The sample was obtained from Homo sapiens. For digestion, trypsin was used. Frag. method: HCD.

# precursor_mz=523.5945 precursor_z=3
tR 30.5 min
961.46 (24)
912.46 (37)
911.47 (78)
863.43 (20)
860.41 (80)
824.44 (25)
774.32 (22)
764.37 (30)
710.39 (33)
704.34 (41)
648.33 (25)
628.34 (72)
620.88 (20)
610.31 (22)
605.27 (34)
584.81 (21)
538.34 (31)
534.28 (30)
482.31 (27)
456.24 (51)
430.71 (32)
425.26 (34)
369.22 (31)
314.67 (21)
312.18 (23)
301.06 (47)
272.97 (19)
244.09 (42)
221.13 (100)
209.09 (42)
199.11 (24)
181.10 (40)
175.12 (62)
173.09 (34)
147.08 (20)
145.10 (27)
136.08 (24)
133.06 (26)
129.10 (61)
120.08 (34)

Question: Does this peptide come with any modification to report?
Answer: No, there is none to report.

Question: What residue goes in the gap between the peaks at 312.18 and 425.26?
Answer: gap=113.08; residue=leucine or isoleucine (L/I); residue mass=113.08

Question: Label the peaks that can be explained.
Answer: 175.12 (y1), 199.11 (a2), 209.09 (b2-18), 312.18 (y2), 425.26 (y3), 456.24 (y8^2+), 534.28 (y10^2+), 538.34 (y4), 584.81 (y11^2+), 710.39 (y6), 824.44 (y7), 911.47 (y8)

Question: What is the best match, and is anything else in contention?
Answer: {"EPSSTGVSNGDLLHR": "almost certain"}

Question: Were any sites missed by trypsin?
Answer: No missed cleavages.

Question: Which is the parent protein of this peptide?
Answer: Centrosome-associated protein ALMS1 (ALMS1, Q8TCU4), residues 2305 to 2319.